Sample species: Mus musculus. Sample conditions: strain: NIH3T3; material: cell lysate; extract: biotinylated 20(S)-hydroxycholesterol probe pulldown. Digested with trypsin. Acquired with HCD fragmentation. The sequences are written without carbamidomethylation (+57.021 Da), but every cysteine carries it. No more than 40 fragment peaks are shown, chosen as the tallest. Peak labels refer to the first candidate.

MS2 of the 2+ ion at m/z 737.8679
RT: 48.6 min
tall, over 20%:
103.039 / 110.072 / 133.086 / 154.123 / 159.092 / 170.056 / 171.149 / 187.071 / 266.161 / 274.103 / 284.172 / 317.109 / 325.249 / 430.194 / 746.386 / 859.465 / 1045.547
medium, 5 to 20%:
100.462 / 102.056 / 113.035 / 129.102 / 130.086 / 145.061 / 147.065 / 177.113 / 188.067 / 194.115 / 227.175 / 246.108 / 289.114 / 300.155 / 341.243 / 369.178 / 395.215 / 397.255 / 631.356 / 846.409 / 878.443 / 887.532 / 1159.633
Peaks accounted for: y2 +HK = 284.172, y3 +L = 397.255, y5 +AY = 631.356, y6 +D = 746.386, y7 +L = 859.465, y8 +W = 1045.547, b2 +[+43.0058]-SG = 188.067, b3 +E = 317.109, b4 +L = 430.194, y1-H2O = 129.102, y1-NH3 = 130.086, y2-H2O = 266.161, b2-H2O = 170.056, a3 = 289.114, int(GE) = 187.071, int(GEL) = 300.155, imm(E) = 102.056, imm(H) = 110.072, imm(W) = 159.092
Peptide candidates:
1. [+43.0058]-SGELWLDAYLHK (confidence 0.85)
Modifications: carbamylation on the N-terminus
Chemical formula: C68H99N17O20
Cleavages seen: 8 of 11
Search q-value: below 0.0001
Species: Mus musculus
Precursor neutral mass: 1473.721 Da